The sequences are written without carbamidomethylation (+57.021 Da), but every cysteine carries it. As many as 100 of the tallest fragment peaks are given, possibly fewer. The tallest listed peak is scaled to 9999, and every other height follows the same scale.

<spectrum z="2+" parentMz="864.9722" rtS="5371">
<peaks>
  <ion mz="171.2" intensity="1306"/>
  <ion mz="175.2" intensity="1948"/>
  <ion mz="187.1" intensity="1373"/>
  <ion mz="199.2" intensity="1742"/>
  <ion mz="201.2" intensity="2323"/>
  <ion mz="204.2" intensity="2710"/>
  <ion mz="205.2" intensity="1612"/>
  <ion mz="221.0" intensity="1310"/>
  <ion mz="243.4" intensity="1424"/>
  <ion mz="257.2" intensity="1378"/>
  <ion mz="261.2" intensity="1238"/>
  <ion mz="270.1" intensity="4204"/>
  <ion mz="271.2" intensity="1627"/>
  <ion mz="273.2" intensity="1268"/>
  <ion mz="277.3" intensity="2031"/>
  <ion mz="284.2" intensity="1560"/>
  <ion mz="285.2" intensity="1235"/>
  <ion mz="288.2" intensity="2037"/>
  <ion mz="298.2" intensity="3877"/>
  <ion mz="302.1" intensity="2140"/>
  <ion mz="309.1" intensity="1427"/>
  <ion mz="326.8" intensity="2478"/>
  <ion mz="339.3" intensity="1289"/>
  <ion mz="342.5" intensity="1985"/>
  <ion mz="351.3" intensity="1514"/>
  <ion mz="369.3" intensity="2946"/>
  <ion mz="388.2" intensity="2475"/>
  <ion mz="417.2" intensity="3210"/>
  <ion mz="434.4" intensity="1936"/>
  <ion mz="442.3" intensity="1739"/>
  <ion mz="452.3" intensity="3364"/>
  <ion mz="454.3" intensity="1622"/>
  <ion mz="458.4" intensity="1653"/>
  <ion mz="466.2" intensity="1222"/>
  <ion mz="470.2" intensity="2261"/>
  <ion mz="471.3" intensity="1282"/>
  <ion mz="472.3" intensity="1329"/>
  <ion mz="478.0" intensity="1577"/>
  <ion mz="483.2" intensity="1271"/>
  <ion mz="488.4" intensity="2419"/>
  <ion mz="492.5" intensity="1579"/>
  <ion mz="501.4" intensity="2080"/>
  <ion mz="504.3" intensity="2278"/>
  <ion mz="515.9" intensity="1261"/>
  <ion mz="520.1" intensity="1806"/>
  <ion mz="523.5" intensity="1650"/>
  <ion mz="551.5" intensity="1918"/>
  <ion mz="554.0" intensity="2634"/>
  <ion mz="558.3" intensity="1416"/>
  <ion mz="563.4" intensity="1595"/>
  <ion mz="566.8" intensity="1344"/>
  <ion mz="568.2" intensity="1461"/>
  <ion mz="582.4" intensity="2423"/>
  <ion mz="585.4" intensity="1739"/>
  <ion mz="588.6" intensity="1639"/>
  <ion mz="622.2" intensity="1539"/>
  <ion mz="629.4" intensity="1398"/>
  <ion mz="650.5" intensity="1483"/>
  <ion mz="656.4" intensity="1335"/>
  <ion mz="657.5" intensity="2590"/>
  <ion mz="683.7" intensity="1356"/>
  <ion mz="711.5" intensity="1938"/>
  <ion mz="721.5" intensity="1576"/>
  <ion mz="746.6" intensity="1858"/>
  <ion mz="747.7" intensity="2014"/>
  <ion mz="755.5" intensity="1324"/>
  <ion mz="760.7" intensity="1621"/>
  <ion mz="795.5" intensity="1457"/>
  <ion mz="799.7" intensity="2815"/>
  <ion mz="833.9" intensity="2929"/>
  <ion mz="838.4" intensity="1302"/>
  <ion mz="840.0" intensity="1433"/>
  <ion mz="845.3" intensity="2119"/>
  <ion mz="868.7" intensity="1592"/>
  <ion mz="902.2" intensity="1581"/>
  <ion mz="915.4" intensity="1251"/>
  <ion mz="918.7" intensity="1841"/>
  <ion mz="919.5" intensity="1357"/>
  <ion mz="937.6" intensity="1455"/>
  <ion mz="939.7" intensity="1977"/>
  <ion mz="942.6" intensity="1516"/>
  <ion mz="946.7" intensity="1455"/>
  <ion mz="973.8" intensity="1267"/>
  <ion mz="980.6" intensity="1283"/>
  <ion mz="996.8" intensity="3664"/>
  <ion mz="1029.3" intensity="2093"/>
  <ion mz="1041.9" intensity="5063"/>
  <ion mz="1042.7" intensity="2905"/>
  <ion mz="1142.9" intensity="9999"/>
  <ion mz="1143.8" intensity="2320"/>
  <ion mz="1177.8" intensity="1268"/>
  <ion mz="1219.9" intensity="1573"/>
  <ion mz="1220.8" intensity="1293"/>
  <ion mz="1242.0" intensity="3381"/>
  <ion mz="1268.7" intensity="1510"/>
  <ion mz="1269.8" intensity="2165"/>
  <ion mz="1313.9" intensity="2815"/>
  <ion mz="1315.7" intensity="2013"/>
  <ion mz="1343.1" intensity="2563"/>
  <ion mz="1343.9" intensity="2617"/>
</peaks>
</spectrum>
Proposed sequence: DATVTVTPDQLSLAIGK - almost certain, 99%
Chemical formula: C75H129N19O27
Matched intensity: 18%
Bond coverage: 6 of 16
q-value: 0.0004
Order taken from the database: D1-T3, P8-L11, S12-K17
Marked peaks:
588.6: y(6)
1041.9: y(10)
1142.9: y(11)
1242.0: y(12)
1343.1: y(13)
288.2: b(3)
488.4: b(5)
683.7: y(7)-H2O
1042.7: y(10) iso1
1143.8: y(11) iso1
1343.9: y(13) iso1

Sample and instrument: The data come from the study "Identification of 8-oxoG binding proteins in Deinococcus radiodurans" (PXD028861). Sample from Deinococcus radiodurans R1 = ATCC 13939 = DSM 20539. Sample details: strain: R1 (ATCC 13939); material: whole-cell lysate; genotype: wild type; treatment: 8-oxoG-modified RNA bait; medium: TGY; time: harvested at OD600 0.8; extract: RNA affinity pull-down eluate. Protease used: trypsin. MS2 fragmentation method: HCD. Fragment m/z values are accurate only to about 0.5.